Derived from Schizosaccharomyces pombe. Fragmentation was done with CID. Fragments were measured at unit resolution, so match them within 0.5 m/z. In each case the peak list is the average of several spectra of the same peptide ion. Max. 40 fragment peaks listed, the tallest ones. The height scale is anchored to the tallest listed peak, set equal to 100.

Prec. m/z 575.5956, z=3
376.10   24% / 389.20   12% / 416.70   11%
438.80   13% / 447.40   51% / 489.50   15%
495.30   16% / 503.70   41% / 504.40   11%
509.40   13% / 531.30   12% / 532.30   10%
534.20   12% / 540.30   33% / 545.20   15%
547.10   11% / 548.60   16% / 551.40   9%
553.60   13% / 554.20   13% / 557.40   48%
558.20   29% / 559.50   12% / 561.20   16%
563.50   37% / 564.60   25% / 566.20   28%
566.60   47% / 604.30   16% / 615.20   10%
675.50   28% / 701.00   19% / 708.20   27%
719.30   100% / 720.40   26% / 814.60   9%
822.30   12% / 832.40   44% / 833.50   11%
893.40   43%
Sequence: YEESAQNAIDDLNSR 99%
Modifications: none
Formula: C70H109N21O30
Source protein: Splicing factor U2AF 23 kDa subunit (SPAP8A3.06, Q09176)
Position in protein: 113-127
Assigned peaks: 376.10 is y3; 416.70 is y7++; 447.40 is b8++; 503.70 is b9++; 509.40 is y9++; 561.20 is b10++; 604.30 is y5; 675.50 is b12++; 708.20 is b6; 719.30 is y6; 720.40 is y6 13C; 822.30 is b7; 832.40 is y7; 833.50 is y7 13C; 893.40 is b8